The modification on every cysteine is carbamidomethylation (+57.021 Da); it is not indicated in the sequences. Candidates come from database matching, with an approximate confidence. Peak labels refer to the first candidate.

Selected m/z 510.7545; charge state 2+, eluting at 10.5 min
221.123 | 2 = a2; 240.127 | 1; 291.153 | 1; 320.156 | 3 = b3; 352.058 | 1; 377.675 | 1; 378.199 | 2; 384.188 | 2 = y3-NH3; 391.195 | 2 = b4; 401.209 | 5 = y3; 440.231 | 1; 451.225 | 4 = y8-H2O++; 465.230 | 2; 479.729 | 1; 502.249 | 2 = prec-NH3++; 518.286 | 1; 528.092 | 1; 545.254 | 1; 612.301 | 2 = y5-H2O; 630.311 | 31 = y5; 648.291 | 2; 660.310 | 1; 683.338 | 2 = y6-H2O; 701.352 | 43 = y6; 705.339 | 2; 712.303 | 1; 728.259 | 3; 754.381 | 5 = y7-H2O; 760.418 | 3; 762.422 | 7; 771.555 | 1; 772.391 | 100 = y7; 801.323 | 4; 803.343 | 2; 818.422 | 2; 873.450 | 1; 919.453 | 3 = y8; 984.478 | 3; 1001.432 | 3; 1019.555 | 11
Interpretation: TFAATQPER
Match probability: 99%
Molecular formula: C44H69N13O15 | Precursor error: -9.0 ppm | Bonds covered: 5 of 8 | Protein match: Aspartyl aminopeptidase (PDIGIT_LOCUS3040, A0A9W4U530) | Location: 339-347 | Observed mass: 1019.494 Da | Order not fixed by the main ion series: T5-Q6, P7-R9

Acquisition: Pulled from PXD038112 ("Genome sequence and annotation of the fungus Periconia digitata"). Sample source (organism): Periconia digitata. Proteomic data were generated to support genome annotation of the fungus Periconia digitata, grown in several liquid media. Mycelium proteins were extracted sequentially with different buffers and analysed by LC-MS/MS. The digest was prepared with trypsin. Measurements were performed with timsTOF Pro as the instrument.